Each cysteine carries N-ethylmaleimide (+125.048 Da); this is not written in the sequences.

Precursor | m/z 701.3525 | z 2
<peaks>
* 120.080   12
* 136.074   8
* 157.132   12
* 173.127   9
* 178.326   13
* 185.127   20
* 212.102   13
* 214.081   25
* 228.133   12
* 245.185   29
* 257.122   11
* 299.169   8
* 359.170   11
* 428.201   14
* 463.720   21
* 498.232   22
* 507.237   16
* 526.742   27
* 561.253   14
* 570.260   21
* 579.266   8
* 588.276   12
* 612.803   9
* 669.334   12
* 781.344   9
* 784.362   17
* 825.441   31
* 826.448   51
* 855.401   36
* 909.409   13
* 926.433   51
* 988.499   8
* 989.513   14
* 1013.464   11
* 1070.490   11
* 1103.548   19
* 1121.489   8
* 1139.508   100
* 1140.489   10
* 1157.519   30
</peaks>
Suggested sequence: NPFPNVDAASGSLL
Assignment confidence: good
Chemical formula: C62H96N16O21; Calculated monoisotopic mass: 1400.6936 Da; Explained intensity: 49%; Observed mass: 1400.690 Da; Residues the ladder does not order: N1-P2, P4-N5
Peak annotations:
y2	245.19
b2	212.10
b3	359.17
b5	570.26
b6	669.33
b7	784.36
b8	855.40
b9	926.43
b10	1013.46
b11	1070.49
b12	1157.52
b9-NH3	909.41
b12-H2O	1139.51
b12-NH3	1140.49
F immonium	120.08

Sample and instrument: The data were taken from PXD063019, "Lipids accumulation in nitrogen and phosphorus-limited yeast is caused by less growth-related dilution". The study's record names Yarrowia lipolytica and Rhodotorula toruloides. Experimental condition: strain: IFO0880; material: cells; method: label-free data-dependent acquisition, Orbitrap Fusion Lumos. For digestion, trypsin was used. Frag. method: HCD.